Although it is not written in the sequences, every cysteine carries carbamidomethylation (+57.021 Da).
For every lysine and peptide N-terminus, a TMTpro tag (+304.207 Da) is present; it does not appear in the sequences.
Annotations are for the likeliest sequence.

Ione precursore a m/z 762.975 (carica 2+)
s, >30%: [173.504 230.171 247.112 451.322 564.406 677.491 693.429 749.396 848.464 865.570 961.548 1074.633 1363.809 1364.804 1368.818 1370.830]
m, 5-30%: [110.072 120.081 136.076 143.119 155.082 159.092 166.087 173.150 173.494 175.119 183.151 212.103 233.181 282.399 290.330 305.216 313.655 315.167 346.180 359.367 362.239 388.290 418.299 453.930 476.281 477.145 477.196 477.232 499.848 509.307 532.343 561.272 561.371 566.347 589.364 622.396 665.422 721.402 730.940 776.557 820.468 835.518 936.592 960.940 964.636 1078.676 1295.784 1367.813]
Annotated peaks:
  451.322 y1
  564.406 y2
  848.464 b5
  961.548 b6
  749.396 b4
  677.491 y3
  1074.633 b7
  305.216 intact tag
  936.592 y5
  589.364 b3
  476.281 b2
  776.557 y4
  561.371 a3
  820.468 a5
  362.239 b1
  721.402 a4
Sequences that fit:
1. GNLCVILK, very high, 99%
Mods: only the fixed ones
Theoretical neutral mass: 1523.9355 Da
Backbone bonds with an ion: 7 of 7
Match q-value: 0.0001
Measured neutral mass: 1523.935 Da
Residues whose order the peaks leave open: none

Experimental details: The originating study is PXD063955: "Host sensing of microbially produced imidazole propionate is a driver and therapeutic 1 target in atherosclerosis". The specimen is from Mus musculus. Enzyme used for proteolysis: trypsin. For these measurements the instrument was Orbitrap Fusion and fragmentation was done by HCD.